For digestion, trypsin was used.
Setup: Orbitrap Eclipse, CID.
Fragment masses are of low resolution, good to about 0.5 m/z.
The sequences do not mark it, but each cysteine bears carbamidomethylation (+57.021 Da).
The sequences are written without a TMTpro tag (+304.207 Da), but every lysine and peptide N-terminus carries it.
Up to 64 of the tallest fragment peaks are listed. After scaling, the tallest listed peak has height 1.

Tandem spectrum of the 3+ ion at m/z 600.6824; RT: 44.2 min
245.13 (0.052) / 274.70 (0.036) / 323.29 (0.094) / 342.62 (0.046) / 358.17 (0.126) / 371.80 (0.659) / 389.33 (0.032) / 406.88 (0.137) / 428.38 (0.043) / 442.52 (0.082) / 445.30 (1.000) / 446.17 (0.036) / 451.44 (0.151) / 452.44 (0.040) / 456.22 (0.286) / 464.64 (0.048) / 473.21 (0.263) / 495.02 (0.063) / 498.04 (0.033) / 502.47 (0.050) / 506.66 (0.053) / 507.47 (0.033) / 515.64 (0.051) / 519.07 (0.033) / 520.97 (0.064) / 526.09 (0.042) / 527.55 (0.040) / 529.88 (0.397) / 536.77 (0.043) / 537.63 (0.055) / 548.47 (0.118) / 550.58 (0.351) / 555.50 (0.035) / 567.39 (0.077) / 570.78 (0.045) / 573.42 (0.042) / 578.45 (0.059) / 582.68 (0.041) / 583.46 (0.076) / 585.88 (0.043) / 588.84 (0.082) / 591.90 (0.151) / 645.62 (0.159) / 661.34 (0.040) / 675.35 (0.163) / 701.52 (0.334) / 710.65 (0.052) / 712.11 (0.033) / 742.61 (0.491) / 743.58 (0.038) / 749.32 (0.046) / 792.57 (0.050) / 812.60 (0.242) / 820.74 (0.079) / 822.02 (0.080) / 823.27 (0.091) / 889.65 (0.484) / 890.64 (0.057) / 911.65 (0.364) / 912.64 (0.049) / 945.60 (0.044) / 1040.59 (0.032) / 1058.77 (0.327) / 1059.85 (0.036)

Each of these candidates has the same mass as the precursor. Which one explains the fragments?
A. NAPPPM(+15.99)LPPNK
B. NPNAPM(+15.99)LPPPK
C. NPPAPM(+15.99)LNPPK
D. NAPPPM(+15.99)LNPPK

Final answer: B, NPNAPM(+15.99)LPPPK. Matches (b and y ions) = 1 for A, 13 for B, 5 for C and 5 for D.

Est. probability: 99%
Marked peaks: 323.29 -> y3++, 371.80 -> y4++, 428.38 -> y5++, 451.44 -> y1, 452.44 -> y1 isotope, 473.21 -> b6++, 529.88 -> b7++, 548.47 -> y2, 550.58 -> y7++, 578.45 -> b8++, 585.88 -> y8++, 645.62 -> y3, 675.35 -> b10++, 701.52 -> b4, 742.61 -> y4, 743.58 -> y4 isotope, 945.60 -> b6, 1058.77 -> b7, 1059.85 -> b7 isotope